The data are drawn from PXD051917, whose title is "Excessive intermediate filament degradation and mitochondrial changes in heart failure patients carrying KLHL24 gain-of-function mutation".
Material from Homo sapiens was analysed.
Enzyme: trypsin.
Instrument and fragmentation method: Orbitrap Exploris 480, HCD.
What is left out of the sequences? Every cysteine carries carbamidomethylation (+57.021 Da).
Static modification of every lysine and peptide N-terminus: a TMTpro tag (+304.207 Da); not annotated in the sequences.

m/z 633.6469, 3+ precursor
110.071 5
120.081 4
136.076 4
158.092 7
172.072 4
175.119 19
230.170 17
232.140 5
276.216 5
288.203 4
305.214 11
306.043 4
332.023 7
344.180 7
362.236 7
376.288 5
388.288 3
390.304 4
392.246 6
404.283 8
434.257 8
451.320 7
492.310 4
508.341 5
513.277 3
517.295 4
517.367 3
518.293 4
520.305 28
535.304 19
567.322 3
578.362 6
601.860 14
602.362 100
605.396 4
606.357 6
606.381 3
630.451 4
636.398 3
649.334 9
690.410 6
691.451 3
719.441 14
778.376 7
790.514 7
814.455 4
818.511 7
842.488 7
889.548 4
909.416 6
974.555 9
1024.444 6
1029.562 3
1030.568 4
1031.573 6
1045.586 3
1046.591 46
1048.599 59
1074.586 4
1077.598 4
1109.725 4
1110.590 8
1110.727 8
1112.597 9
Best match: SQLGNADMEMTLER [99%]
Mods: only the fixed ones
Matched intensity: 19%
Bonds covered: 9 of 13
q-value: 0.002
Source protein: Plakophilin-2 (PKP2, Q99959)
Protein positions: 342-355
Taxon: Homo sapiens
What each peak is:
520.31 b2
175.12 y1
305.21 cleaved tag
649.33 y5
778.38 y6
158.09 y1-NH3
909.42 y7
690.41 b4
392.25 b1
1024.44 y8
492.31 a2
518.29 y4
605.40 a3